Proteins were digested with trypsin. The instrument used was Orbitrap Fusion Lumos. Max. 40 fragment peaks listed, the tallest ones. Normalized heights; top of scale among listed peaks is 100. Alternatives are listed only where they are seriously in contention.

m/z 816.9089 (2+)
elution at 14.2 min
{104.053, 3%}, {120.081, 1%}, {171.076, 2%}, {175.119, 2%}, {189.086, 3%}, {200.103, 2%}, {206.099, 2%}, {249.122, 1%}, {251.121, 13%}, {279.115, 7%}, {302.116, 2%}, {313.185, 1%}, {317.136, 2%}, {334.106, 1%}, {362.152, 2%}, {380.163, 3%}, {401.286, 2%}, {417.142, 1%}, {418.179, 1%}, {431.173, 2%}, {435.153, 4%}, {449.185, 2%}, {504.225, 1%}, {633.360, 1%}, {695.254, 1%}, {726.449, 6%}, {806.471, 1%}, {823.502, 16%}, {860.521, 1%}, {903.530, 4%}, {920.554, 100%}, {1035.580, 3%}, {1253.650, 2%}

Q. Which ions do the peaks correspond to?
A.
  175.119 y(1)
  401.286 y(3)
  726.449 y(6)
  823.502 y(7)
  920.554 y(8)
  1035.580 y(9)
  1253.650 y(11)
  279.115 b(2)
  380.163 b(3)
  806.471 y(7)-NH3
  903.530 y(8)-NH3
  362.152 b(3)-H2O
  449.185 b(4)-H2O
  695.254 b(6)-H2O
  251.121 a(2)
  171.076 internal TS-H2O
  189.086 internal TS
  249.122 internal FT
  334.106 internal SMD
  435.153 internal TSMD
  633.360 internal PPPVEL
  104.053 imm. M
  120.081 imm. F

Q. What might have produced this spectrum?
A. MFTSMDPPPVELIR [secure, 99%]

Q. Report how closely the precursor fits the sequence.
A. By calculation the m/z is 816.9098, which means an error of -1.2 ppm.

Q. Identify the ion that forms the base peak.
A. m/z 920.554 = y(8); the last 8 residues (PPPVELIR), charge 1+.

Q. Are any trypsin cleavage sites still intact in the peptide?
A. No site was missed.